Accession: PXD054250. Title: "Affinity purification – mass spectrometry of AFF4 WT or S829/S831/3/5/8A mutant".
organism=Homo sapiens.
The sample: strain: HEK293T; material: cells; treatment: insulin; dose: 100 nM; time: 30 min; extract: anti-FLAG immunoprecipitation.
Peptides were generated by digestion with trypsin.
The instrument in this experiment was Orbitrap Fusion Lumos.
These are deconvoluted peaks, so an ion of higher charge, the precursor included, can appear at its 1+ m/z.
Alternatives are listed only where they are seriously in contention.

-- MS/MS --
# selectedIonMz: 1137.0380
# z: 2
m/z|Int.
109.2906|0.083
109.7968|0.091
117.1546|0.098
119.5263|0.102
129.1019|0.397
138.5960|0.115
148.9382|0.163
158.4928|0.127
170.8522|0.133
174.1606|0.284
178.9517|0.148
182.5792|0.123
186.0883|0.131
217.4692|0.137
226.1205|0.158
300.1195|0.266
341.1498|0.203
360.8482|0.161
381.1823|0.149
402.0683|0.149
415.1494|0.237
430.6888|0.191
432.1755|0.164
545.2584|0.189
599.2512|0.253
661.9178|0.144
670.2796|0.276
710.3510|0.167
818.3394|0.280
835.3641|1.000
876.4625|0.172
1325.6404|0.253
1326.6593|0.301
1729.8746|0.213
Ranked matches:
  TSENLALTGVDHSLPQDGSNAF: tentative, 60%
Interpreted peaks:
* 835.3641 = y8
* 818.3394 = y8-NH3
* 300.1195 = b3-H2O
* 1325.6404 = b13
* 415.1494 = b4-NH3
* 545.2584 = b5
* 432.1755 = b4